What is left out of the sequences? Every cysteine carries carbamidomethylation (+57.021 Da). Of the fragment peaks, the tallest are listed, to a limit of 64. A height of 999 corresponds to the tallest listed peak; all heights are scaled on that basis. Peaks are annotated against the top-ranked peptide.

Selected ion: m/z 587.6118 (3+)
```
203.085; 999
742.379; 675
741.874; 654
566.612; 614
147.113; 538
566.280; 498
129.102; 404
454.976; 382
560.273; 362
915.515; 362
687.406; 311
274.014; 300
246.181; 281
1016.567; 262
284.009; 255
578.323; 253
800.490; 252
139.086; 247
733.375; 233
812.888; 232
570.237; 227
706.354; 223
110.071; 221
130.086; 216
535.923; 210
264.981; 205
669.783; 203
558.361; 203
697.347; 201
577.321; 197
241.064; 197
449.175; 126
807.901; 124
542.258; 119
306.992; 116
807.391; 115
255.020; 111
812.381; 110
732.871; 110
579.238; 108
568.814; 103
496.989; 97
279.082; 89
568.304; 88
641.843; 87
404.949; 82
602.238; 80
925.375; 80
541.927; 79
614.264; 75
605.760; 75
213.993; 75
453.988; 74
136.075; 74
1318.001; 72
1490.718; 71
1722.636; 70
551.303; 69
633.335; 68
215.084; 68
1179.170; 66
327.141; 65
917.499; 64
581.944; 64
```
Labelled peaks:
  147.11 y1
  246.18 y2
  558.36 y5
  687.41 y6
  800.49 y7
  915.52 y8
  1016.57 y9
  577.32 y10++
  641.84 y11++
  706.35 y12++
  741.87 y13++
  807.39 y14++
  279.08 b2
  602.24 b10++
  129.10 y1-H2O
  130.09 y1-NH3
  568.30 y10-H2O++
  697.35 y12-H2O++
  732.87 y13-H2O++
  733.38 y13-NH3++
  215.08 b2-CH4SO
  566.28 precursor-CH4SO+++
  581.94 precursor-NH3+++
  110.07 imm. H
  566.61 precursor-CH4SO+++ iso1
  742.38 y13++ iso1
Match: M(ox)MAEEHTDLEAQIVK, moderate, 75%; else MM(ox)AEEHTDLEAQIVK, very weak, 25%
Organism: Homo sapiens
Measured neutral mass: 1759.814 Da

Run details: Sample origin: Homo sapiens. The protease used was trypsin. Spectra were acquired by HCD fragmentation.